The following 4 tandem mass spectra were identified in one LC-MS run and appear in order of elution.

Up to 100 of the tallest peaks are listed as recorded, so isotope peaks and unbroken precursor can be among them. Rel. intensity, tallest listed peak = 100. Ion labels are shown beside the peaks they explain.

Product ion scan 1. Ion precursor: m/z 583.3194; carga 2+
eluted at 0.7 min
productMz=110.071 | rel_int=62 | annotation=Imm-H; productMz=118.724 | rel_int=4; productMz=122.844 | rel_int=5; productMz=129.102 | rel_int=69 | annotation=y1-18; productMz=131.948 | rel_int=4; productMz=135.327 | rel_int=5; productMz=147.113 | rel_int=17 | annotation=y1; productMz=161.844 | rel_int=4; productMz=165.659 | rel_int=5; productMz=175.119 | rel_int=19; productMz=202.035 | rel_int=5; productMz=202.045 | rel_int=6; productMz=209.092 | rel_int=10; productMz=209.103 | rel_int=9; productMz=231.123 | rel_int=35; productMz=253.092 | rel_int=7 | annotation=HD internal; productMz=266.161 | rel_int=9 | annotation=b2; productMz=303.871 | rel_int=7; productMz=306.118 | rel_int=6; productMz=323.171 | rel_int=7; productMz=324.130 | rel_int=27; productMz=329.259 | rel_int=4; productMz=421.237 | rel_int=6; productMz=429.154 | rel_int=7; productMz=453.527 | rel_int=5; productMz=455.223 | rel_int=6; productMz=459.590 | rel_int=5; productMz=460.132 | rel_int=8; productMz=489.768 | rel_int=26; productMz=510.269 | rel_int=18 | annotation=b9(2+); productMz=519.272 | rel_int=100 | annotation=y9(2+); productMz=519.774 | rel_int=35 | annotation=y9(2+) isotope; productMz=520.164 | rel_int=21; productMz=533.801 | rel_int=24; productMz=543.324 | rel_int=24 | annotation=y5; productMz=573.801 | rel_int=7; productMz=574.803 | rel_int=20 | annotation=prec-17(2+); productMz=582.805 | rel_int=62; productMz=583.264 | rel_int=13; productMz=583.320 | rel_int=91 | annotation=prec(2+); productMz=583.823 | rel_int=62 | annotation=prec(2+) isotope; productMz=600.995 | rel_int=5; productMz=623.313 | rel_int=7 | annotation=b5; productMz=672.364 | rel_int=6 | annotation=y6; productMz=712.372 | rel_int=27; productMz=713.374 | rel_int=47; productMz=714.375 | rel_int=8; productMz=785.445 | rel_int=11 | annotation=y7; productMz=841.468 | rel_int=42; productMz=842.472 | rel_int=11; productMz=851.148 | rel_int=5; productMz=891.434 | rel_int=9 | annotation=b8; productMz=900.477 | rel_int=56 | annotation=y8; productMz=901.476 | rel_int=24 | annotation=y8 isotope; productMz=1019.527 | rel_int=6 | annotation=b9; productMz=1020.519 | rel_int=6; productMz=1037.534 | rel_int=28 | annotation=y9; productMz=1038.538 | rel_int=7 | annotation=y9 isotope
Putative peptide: KHDLEGPNKK (prob. 0.99)

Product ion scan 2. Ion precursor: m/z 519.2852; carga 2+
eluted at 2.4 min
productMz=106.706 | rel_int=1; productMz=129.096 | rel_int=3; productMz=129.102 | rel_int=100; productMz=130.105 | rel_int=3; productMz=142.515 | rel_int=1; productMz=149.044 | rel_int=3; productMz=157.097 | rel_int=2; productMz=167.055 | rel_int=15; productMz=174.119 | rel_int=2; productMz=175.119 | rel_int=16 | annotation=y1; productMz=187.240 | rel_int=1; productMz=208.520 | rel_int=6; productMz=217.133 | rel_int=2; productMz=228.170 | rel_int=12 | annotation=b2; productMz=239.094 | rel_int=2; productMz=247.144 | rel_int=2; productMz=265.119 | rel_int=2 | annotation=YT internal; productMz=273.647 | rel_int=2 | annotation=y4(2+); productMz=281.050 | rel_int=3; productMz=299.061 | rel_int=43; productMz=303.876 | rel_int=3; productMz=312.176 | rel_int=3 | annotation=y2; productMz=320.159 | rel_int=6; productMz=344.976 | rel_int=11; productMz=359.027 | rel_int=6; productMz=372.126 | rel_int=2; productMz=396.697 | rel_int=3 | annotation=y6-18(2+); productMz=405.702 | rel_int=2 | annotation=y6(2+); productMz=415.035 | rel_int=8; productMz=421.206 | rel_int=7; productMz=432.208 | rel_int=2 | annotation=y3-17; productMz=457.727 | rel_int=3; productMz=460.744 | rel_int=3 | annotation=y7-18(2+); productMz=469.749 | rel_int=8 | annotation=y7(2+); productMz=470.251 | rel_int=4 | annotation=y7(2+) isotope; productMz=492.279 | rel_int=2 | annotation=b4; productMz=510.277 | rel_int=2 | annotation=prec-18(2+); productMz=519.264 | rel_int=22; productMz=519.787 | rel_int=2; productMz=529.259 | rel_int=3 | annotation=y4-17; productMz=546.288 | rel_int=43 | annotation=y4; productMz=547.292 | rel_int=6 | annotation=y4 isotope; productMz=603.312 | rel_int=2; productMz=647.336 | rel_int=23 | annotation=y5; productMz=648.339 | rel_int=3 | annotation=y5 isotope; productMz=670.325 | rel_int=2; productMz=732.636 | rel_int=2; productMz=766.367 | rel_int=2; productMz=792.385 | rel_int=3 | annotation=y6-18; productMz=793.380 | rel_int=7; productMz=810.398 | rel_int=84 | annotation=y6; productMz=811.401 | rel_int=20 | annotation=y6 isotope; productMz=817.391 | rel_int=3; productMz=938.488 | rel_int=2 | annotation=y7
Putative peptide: VKYTPHHR (prob. 0.99)

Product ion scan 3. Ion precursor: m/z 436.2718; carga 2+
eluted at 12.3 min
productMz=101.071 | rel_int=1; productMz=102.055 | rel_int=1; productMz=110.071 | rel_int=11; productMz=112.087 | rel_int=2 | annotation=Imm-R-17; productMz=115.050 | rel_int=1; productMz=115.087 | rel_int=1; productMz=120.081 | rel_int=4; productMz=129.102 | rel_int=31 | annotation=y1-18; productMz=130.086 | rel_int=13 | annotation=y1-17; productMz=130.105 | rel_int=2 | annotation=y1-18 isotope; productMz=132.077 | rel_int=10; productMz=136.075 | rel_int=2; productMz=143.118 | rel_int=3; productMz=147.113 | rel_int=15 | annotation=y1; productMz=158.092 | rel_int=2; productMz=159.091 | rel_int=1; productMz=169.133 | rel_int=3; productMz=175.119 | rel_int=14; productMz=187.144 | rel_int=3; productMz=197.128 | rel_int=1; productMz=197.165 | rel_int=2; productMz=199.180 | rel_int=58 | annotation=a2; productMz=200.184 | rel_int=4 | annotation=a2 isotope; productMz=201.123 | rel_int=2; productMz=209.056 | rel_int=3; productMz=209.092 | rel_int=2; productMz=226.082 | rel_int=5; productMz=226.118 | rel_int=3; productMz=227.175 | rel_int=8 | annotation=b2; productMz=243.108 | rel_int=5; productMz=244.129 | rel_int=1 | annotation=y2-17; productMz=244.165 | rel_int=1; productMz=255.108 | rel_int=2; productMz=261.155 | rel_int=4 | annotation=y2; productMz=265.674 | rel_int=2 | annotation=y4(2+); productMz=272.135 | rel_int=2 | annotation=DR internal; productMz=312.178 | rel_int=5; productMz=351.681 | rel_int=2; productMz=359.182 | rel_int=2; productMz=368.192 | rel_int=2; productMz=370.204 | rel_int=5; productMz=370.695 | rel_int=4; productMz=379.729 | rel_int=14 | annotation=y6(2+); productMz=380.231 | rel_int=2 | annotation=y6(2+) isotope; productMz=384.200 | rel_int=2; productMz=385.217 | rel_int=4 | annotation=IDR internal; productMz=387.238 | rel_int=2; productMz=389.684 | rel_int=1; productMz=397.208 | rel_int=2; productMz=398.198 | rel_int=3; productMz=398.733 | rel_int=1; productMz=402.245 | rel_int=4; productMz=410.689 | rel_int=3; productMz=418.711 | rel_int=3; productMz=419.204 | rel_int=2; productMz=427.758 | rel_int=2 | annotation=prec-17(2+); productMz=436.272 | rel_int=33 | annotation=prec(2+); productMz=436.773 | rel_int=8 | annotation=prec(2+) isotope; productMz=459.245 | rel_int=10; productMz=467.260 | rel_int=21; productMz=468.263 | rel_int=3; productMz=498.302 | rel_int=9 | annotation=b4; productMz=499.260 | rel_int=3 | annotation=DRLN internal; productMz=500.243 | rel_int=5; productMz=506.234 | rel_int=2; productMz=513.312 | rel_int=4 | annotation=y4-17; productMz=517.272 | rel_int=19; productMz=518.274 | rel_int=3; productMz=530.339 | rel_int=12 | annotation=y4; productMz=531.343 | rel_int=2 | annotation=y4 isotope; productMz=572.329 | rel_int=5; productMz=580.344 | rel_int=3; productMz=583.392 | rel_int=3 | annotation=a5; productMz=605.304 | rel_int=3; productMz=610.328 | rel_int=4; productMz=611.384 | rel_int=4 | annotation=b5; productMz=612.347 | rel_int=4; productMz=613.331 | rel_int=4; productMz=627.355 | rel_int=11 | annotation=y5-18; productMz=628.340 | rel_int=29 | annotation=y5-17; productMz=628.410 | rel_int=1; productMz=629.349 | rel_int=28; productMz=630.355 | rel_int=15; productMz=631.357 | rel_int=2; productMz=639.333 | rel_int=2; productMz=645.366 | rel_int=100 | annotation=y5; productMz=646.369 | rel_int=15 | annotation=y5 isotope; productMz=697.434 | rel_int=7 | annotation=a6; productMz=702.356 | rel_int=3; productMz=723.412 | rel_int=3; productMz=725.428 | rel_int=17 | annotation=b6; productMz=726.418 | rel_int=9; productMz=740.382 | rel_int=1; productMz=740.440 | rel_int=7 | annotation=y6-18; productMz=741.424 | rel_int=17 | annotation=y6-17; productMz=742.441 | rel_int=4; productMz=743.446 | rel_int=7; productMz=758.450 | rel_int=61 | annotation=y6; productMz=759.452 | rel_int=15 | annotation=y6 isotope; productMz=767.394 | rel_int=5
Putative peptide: LIDRLNK (prob. 0.99)

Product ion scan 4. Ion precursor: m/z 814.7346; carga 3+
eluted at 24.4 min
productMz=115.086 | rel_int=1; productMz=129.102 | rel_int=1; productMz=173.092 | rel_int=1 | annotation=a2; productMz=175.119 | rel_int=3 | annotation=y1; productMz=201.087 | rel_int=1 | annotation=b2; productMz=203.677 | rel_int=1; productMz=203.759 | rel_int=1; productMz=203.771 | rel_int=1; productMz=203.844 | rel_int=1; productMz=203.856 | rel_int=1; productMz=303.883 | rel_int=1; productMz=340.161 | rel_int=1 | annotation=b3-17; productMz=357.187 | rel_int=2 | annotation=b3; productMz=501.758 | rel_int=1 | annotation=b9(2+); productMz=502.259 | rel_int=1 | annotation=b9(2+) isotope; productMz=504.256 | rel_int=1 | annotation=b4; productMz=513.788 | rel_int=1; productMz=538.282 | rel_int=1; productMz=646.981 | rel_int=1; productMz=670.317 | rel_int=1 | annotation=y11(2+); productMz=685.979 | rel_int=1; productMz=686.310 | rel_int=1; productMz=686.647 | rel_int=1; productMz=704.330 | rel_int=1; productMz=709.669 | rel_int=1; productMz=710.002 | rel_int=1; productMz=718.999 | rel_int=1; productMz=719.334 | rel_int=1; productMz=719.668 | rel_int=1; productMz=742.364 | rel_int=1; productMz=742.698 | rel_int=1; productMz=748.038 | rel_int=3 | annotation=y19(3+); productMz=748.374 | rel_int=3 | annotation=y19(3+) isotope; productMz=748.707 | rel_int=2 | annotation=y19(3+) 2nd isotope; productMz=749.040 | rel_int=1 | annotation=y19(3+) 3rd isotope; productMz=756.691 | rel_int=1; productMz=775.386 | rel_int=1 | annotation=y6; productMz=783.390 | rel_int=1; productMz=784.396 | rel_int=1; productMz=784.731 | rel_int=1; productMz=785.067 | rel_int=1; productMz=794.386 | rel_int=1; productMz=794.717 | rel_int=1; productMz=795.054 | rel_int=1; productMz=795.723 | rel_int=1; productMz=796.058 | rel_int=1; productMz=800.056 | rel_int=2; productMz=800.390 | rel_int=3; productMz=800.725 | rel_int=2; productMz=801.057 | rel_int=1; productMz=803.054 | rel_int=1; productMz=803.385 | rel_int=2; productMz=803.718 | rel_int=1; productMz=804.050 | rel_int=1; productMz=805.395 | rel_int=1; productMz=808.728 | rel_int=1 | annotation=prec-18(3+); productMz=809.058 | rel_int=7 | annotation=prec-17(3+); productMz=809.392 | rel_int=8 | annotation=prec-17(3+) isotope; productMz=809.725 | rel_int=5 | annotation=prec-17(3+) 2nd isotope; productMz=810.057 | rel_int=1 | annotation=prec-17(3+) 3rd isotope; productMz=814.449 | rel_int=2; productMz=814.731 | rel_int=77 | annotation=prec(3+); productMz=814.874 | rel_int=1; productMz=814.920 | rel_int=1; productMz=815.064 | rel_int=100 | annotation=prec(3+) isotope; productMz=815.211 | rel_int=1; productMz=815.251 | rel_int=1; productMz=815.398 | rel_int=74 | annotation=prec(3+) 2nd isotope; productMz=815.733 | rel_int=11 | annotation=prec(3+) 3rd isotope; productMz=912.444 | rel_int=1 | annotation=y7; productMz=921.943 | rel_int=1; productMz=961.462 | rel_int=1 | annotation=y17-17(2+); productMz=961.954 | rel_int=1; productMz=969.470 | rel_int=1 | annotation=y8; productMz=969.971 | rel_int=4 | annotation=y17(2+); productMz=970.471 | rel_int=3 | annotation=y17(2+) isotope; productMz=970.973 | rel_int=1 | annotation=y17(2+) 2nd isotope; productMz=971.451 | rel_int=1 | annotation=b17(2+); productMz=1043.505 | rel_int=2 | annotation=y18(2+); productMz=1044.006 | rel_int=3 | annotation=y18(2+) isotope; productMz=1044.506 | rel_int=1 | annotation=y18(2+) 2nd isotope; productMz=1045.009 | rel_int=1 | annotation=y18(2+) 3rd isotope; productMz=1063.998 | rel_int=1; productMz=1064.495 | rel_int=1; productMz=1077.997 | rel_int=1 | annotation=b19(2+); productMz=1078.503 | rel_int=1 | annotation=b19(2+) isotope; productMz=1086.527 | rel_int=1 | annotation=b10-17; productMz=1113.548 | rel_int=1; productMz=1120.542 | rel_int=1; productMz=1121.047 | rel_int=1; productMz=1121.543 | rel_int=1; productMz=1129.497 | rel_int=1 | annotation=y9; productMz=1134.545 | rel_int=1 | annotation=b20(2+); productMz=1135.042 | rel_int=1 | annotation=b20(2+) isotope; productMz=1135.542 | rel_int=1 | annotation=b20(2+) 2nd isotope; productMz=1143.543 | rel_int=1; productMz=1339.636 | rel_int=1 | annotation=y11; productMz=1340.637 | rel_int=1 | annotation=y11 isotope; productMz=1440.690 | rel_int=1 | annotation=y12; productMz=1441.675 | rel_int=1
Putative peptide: AERFPASSRTPLC[Carbamidomethyl]GHC[Carbamidomethyl]NNVIR (prob. 0.99)

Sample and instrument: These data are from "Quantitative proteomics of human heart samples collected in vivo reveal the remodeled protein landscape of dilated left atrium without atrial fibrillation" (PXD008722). This one is from Homo sapiens. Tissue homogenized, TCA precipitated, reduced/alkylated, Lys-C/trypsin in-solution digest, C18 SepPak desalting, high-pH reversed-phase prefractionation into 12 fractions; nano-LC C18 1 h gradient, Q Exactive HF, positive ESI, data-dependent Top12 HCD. Recorded for this sample: material: right atrium biopsy; clinical group: mitral valve regurgitation; fraction: 9. Digestion of the proteins employed trypsin. The technique used to fragment the peptides was HCD.